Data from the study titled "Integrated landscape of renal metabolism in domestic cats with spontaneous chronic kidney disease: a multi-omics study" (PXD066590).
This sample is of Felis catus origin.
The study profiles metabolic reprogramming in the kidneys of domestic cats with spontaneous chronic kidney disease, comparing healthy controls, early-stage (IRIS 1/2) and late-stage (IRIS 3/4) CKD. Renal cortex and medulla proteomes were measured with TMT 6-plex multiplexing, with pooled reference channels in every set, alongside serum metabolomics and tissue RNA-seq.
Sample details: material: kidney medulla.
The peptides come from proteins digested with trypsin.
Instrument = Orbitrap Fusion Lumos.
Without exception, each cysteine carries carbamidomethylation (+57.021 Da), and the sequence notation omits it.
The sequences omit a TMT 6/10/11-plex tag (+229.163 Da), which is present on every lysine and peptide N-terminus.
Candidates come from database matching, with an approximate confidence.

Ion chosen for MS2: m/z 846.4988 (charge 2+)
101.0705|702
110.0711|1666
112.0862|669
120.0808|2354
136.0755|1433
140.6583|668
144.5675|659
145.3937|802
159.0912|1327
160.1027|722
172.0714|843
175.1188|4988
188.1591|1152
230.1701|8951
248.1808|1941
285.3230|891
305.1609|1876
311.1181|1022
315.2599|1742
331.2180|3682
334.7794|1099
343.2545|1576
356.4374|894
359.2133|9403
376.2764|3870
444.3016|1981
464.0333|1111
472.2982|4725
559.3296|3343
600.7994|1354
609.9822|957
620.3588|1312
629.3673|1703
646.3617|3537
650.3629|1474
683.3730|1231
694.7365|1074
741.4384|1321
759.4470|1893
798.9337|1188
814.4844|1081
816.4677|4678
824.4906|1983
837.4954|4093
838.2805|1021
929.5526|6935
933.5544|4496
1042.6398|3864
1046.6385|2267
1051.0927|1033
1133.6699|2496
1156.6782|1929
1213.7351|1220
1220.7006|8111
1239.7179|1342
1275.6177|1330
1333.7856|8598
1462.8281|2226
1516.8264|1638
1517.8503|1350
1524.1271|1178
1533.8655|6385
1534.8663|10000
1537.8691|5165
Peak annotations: 175.1188: y1, 650.3629: y5, 933.5544: y8, 1046.6385: y9, 1133.6699: y10, 1220.7006: y11, 1333.7856: y12, 359.2133: b1, 472.2982: b2, 559.3296: b3, 646.3617: b4, 759.4470: b5, 816.4677: b6, 929.5526: b7, 1042.6398: b8, 1156.6782: b9, 305.1609: y2-NH3, 741.4384: b5-H2O, 1239.7179: b10-H2O, 331.2180: a1, 444.3016: a2, 837.4954: p-H2O++, 112.0862: immonium R-NH3, 120.0808: immonium F, 230.1701: intact tag
Sequence: ELSSLGLLNTLFR [99%]
Chemical formula: C74[13C]4H131N18[15N]O22; Calculated monoisotopic mass: 1690.9821 Da; Intensity explained: 59%; Bond coverage: 10 of 12; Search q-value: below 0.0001; Protein: MYB binding protein 1a (MYBBP1A, A0ABI8AC58); Position in protein: 1118-1130; Precursor neutral mass: 1690.983 Da; Order not shown by the fragments: T10-F12